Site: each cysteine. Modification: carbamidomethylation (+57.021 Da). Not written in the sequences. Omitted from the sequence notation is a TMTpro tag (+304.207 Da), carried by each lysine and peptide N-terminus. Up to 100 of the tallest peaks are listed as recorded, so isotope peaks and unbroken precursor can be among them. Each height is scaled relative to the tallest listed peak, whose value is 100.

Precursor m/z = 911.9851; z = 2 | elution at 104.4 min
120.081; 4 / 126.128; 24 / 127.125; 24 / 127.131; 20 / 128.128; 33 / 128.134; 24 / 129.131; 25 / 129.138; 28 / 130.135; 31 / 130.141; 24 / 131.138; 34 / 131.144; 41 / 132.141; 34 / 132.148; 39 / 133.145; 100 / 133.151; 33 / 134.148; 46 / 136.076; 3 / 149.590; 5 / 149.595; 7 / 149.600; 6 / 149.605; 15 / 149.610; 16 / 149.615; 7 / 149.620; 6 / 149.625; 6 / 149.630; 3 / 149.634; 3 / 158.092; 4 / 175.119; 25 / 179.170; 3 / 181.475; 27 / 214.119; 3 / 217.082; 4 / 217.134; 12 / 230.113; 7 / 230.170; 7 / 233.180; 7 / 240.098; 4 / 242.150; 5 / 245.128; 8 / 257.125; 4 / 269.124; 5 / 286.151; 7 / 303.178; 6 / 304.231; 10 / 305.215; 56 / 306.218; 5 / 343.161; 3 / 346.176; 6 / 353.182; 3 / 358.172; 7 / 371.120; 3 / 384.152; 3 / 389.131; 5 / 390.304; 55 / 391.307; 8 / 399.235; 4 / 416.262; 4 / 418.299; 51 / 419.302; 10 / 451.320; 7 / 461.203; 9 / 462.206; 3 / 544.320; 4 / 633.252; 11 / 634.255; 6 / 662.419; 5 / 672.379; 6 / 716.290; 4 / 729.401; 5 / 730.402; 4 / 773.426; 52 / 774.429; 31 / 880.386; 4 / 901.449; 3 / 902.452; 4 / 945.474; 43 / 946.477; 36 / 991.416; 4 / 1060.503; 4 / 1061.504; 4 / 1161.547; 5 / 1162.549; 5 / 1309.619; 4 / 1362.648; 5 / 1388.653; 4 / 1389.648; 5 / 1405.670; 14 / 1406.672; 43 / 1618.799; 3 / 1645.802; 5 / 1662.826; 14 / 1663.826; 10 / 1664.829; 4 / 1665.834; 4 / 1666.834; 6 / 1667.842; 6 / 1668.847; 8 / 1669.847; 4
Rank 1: LPFTDGDTQQLQR
Estimated confidence: secure, 99%
Modified residues: only the fixed ones
Elemental formula: C73[13C]7H128N20[15N]2O26
Precursor mass error: +0.6 ppm
Matched intensity: 75%
Bonds covered: 10 of 12
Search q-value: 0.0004
Observed mass: 1821.956 Da
Fragment assignments: {"133.145": "reporter ion", "305.215": "whole tag", "390.304": "a1", "773.426": "y6", "418.299": "b1", "134.148": "reporter ion", "945.474": "y8", "131.144": "reporter ion", "132.148": "reporter ion", "946.477": "y8 iso1", "131.138": "reporter ion", "132.141": "reporter ion", "128.128": "reporter ion", "133.151": "reporter ion", "130.135": "reporter ion", "774.429": "y6 iso1", "129.138": "reporter ion", "129.131": "reporter ion", "175.119": "y1", "127.125": "reporter ion", "128.134": "reporter ion", "126.128": "reporter ion", "130.141": "reporter ion", "127.131": "reporter ion", "1405.670": "y12", "633.252": "internal PFTDGD", "419.302": "b1 iso1", "461.203": "internal PFTD", "391.307": "a1 iso1", "358.172": "internal TQQ", "286.151": "y2-NH3", "672.379": "y5", "346.176": "internal PFT", "634.255": "internal PFTDGD iso1", "303.178": "y2", "1162.549": "y10 iso1", "662.419": "b3", "389.131": "internal TDGD", "306.218": "whole tag iso1", "1389.648": "y12-NH3 iso1", "1161.547": "y10", "399.235": "y3-NH3", "158.092": "y1-NH3", "416.262": "y3", "120.081": "immonium F", "1061.504": "y9 iso1", "1060.503": "y9", "1388.653": "y12-NH3", "544.320": "y4", "462.206": "internal PFTD iso1"}

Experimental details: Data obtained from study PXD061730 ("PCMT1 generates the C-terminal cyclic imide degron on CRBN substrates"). Species in the dataset: Homo sapiens and Mus musculus. Sample details: run type: fraction series; material: hippocampus; tmt channels: wild type and Crbn knockout mice (4 each); fraction: 7. Protein digestion was performed with trypsin. Acquisition: HCD on Orbitrap Eclipse.